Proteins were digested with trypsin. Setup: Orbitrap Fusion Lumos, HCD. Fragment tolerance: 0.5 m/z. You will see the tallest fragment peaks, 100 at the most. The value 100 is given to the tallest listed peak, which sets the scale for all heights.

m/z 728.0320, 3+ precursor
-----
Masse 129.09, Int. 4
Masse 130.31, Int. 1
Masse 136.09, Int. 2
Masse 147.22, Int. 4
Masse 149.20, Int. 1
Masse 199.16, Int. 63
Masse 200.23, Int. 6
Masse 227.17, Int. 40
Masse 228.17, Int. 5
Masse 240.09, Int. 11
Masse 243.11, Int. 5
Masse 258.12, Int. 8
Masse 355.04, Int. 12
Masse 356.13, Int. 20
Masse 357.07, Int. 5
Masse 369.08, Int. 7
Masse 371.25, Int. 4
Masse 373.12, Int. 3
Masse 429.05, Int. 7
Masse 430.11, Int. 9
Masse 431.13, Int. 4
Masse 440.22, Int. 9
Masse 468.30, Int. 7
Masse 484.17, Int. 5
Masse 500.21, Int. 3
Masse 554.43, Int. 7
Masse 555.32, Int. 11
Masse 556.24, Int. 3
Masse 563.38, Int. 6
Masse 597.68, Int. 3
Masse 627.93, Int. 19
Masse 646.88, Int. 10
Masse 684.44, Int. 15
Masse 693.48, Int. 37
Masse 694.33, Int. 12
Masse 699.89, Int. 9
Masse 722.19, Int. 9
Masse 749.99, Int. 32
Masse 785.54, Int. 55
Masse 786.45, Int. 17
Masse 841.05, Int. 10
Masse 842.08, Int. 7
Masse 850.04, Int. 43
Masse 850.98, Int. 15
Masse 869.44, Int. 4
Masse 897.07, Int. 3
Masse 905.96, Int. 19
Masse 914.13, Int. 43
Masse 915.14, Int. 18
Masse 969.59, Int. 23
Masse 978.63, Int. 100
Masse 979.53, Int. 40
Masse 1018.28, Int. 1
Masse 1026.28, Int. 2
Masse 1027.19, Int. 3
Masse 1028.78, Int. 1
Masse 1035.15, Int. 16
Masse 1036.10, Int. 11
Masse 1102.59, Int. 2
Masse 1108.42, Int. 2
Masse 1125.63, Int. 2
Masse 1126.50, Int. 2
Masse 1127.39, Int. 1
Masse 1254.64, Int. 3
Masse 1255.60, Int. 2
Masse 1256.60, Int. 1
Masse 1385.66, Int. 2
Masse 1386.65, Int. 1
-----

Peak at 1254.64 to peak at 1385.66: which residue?
With a residue mass of 131.04, methionine (M) matches the gap of 131.02.

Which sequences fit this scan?
LLEQEALMEQQDAKSPSHK
Match probability: 99%
Other contenders: none

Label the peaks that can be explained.
mz,ion
147.22,y_1+
371.25,y_3+
468.30,y_4+
555.32,y_5+
869.44,y_8+
1125.63,y_10+
563.38,y_10++
1254.64,y_11+
627.93,y_11++
1385.66,y_12+
693.48,y_12++
749.99,y_13++
785.54,y_14++
850.04,y_15++
914.13,y_16++
978.63,y_17++
1035.15,y_18++
227.17,b_2+
356.13,b_3+
484.17,b_4+
684.44,b_6+
129.09,y_1-H2O+
554.43,y_10-H2O++
841.05,y_15-H2O++
969.59,y_17-H2O++
646.88,y_17-H2O+++
199.16,a_2+
722.19,prec-H2O+++
357.07,b_3+ 13C
556.24,y_5+ 13C
1255.60,y_11+ 13C
1386.65,y_12+ 13C